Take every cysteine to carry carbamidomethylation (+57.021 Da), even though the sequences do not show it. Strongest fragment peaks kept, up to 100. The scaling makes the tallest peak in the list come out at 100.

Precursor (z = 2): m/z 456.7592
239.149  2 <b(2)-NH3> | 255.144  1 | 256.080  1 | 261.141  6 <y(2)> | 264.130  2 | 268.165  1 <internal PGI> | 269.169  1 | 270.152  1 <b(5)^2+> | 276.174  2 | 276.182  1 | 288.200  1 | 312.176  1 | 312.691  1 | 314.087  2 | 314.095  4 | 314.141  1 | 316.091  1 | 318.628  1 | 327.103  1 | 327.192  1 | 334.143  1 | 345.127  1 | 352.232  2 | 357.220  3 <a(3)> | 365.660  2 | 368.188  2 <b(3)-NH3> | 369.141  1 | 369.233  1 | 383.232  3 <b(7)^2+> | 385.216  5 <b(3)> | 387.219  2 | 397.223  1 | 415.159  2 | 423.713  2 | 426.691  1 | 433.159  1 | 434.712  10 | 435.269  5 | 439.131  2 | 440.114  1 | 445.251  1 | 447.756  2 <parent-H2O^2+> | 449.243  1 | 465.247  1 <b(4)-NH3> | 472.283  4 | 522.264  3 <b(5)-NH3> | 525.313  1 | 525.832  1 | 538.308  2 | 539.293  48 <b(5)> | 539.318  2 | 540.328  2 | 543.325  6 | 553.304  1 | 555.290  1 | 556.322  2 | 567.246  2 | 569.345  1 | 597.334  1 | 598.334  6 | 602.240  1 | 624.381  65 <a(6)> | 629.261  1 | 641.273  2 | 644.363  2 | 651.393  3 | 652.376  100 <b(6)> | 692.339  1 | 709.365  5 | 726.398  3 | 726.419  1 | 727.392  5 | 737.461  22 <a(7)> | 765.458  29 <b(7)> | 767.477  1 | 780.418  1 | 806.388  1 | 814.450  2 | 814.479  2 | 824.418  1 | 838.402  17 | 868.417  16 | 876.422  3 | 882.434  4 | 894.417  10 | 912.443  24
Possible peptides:
#1 VREPGILE (confidence 0.75)

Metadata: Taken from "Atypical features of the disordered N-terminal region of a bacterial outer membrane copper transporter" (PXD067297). The biological source of the sample is Caulobacter vibrioides NA1000. The sample: strain: NA1000; medium: PYE. The digestion used trypsin. Tandem mass spectra were obtained on timsTOF Pro.